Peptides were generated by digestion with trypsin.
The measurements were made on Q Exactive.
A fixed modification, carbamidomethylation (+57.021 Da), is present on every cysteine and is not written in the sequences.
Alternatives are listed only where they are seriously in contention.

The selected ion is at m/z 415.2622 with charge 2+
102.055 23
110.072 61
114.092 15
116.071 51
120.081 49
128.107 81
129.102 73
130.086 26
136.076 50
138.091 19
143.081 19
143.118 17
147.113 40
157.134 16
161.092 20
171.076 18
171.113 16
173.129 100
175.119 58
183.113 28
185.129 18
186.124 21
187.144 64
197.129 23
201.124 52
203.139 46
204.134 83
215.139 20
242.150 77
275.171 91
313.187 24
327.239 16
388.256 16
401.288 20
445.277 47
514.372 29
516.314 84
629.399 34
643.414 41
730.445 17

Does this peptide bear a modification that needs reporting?
Negative.

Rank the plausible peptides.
{"VTIAGLAGK": "almost certain"}

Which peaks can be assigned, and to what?
173.129 (a2), 275.171 (y3), 516.314 (y6), 204.134 (y2), 242.150 (internal IAG), 129.102 (y1-H2O), 201.124 (b2), 445.277 (y5), 147.113 (y1), 629.399 (y7), 183.113 (b2-H2O), 130.086 (y1-NH3), 313.187 (internal AGLA), 186.124 (y2-H2O), 730.445 (y8), 388.256 (y4)